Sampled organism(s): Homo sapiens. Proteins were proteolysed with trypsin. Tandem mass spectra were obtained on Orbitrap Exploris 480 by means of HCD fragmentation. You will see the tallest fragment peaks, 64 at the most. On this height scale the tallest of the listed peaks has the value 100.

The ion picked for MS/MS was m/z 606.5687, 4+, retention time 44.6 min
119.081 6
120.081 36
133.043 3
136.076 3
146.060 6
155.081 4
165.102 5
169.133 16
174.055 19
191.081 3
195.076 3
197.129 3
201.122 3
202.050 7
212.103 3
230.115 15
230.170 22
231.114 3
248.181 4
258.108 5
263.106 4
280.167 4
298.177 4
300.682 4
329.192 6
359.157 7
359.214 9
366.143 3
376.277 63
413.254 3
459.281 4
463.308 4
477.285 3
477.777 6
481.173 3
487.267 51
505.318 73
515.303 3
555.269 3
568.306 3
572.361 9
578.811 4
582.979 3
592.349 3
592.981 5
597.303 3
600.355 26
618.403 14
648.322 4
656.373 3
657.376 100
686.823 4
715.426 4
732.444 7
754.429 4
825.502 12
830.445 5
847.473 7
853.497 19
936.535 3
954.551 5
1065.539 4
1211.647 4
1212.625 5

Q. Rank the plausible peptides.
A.
1) (+229.16)-EQLGPVTQEFW(+31.99)DNLEK(+229.16) (90%)

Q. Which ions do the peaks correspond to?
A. 657.376 b4 | 505.318 y2 | 376.277 y1 | 487.267 b2 | 120.081 F immonium | 600.355 b3 | 230.170 tag ion | 853.497 b6 | 169.133 internal PV-CO | 230.115 internal TQ | 618.403 y3 | 825.502 a6 | 572.361 a3 | 359.214 b1 | 359.157 internal TQE | 732.444 y4 | 847.473 y5 | 258.108 internal QE | 954.551 b7 | 830.445 y5-NH3 | 459.281 a2 | 155.081 internal GP | 1211.647 b9 | 754.429 b5 | 298.177 internal PVT | 1065.539 y6 | 280.167 internal PVT-H2O | 197.129 internal PV | 366.143 internal FW(+31.99) | 936.535 b7-H2O | 481.173 internal FW(+31.99)D | 201.122 internal VT | 212.103 internal TQ-H2O

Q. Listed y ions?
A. y1, y2, y3, y4, y5 and y6.

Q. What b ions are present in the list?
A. b1, b2, b3, b4, b5, b6, b7 and b9.

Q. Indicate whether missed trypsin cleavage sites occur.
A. No site was missed.

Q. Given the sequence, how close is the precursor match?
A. A theoretical m/z of 606.5678 puts the error at +1.4 ppm.